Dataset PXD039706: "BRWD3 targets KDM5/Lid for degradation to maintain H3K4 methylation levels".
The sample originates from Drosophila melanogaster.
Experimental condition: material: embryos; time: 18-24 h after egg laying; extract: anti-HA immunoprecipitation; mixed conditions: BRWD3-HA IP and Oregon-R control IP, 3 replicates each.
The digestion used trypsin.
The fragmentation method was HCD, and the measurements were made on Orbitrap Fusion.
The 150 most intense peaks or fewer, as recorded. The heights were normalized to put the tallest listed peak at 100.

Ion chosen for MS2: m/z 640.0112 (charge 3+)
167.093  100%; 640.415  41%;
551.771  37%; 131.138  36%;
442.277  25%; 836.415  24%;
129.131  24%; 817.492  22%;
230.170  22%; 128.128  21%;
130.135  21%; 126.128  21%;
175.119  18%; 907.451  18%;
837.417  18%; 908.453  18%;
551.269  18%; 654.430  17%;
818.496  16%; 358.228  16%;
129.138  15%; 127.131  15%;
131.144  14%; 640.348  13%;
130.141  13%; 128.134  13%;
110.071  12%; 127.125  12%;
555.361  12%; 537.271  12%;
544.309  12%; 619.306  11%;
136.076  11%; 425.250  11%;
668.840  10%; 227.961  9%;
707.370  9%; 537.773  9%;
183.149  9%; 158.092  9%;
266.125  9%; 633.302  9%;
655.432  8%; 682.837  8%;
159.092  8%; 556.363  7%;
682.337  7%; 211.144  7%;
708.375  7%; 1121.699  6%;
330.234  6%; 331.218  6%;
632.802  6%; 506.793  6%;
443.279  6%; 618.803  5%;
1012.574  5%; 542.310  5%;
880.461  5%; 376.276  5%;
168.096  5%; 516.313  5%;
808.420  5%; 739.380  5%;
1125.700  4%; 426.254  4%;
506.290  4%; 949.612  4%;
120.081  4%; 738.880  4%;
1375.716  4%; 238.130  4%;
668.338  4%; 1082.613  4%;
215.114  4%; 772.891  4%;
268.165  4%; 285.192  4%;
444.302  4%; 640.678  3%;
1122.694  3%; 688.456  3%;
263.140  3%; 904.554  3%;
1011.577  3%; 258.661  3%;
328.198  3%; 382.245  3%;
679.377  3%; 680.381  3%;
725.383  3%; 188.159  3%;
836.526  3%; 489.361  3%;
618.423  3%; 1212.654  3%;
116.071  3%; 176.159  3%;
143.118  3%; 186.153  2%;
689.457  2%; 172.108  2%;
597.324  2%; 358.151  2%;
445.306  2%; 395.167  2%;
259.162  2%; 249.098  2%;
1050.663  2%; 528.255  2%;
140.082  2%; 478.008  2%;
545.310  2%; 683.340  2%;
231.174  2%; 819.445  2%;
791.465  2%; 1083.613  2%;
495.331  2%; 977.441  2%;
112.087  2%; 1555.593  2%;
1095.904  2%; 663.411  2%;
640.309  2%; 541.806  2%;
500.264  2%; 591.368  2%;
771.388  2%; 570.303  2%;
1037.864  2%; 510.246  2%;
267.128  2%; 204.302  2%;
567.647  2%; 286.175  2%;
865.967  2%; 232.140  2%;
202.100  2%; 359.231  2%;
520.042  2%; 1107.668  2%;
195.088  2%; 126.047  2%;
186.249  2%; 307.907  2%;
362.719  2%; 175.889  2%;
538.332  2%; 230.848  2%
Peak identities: 175.119 y1 +R, 232.140 y2 +G, 442.277 y4 +PL, 555.361 y5 +L, 654.430 y6 +V, 817.492 y7 +Y, 1011.577 y8 +H(cam), 506.290 y8^2, 1082.613 y9 +A, 541.806 y9^2, 358.228 b1 +(tmt)-Q, 544.309 b2 +W, 707.370 b3 +Y, 836.415 b4 +E, 907.451 b5 +A, 551.269 b6^2 +H(cam), 632.802 b7^2 +Y, 682.337 b8^2 +V, 738.880 b9^2 +L, 158.092 y1-NH3, 215.114 y2-NH3, 328.198 y3-NH3, 425.250 y4-NH3, 538.332 y5-NH3, 597.324 y10-H2O^2, 330.234 a1, 516.313 a2, 679.377 a3, 808.420 a4, 183.149 LP-CO internal, 211.144 LP internal, 238.130 AH(cam)-CO internal, 263.140 YV internal, 266.125 AH(cam) internal, 268.165 PLG internal, 358.151 H(cam)Y internal, 395.167 EAH(cam) internal, 528.255 AH(cam)YV internal, 570.303 H(cam)YVL internal, 110.071 imm. H, 112.087 imm. R-NH3, 136.076 imm. Y, 159.092 imm. W, 230.170 cleaved tag, 126.128 tag reporter, 127.125 tag reporter, 127.131 tag reporter, 128.128 tag reporter, 128.134 tag reporter, 129.131 tag reporter, 129.138 tag reporter, 130.135 tag reporter, 130.141 tag reporter, 131.138 tag reporter, 131.144 tag reporter, 231.174 cleaved tag isotope, 267.128 AH(cam) internal isotope, 359.231 b1 isotope, 426.254 y4-NH3 isotope, 443.279 y4 isotope, 545.310 b2 isotope, 556.363 y5 isotope, 633.302 b7^2 isotope, 655.432 y6 isotope, 682.837 b8^2 isotope, 683.340 b8^2 2nd isotope, 708.375 b3 isotope, 739.380 b9^2 isotope, 818.496 y7 isotope, 837.417 b4 isotope, 908.453 b5 isotope, 1083.613 y9 isotope
Likeliest peptide: (tmt)-QWYEAH(cam)YVLPLGR
Certainty: 0.90
Other candidates: none in contention
PTMs: a TMT 6/10/11-plex tag on the N-terminus and carbamidomethylation on H6 | Molecular formula: C88[13C]4H133N22[15N]O22 | Monoisotopic mass: 1917.0100 Da | Precursor error: +0.9 ppm | Matched intensity: 61% | Bonds covered: 11 of 12 | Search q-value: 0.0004 | Protein: Small ribosomal subunit protein eS8 (RpS8, Q8MLY8) | Residues: 111-123 | Species: Drosophila melanogaster | Neutral mass: 1917.012 Da